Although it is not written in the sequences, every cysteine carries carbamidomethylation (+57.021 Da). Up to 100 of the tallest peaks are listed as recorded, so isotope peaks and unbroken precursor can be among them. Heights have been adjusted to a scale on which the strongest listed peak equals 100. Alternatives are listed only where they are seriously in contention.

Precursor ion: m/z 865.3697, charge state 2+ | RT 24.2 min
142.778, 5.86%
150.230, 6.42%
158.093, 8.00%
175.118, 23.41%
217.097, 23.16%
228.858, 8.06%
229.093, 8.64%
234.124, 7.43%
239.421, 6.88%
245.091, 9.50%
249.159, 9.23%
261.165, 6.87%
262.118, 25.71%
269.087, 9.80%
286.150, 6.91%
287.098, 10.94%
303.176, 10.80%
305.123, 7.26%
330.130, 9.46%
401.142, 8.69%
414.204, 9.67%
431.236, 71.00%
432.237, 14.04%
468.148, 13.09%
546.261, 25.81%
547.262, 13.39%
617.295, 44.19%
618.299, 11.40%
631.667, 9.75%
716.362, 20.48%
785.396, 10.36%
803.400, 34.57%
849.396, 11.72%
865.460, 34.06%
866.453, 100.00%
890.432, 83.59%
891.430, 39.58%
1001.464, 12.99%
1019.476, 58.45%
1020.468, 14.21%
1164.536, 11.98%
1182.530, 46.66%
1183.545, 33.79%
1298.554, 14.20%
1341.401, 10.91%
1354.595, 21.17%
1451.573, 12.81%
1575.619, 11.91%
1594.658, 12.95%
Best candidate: FNNGDYESSVADQQR
Certainty: highly likely, 90%
Next best: -
Mods: none
Mass error: -5.3 ppm
Intensity explained: 64%
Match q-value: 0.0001
Protein: Alpha-1,4 glucan phosphorylase (MMYC01_204642, A0A175W322)
Neutral mass: 1728.725 Da
Fragment matches: 175.118 (y1); 303.176 (y2); 431.236 (y3); 546.261 (y4); 617.295 (y5); 716.362 (y6); 803.400 (y7); 890.432 (y8); 1019.476 (y9); 1182.530 (y10); 1354.595 (y12); 262.118 (b2); 158.093 (y1-NH3); 286.150 (y2-NH3); 414.204 (y3-NH3); 785.396 (y7-H2O); 1001.464 (y9-H2O); 1164.536 (y10-H2O); 245.091 (b2-NH3); 234.124 (a2); 229.093 (internal NN); 287.098 (internal NGD); 401.142 (internal NNGD); 432.237 (y3 isotope); 547.262 (y4 isotope); 618.299 (y5 isotope); 891.430 (y8 isotope)

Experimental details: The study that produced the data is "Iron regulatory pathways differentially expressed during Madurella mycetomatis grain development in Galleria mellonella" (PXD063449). The sample analysed here came from Madurella mycetomatis. The sample: strain: MM55; material: mycelia; treatment: iron limitation; time: 7 days; medium: iron-deplete yeast nitrogen base with glucose and glutamine, pH 6.5; extract: SDS lysate, FASP tryptic digest. Digestion was done with trypsin. Instrument = Q Exactive; fragmentation = HCD.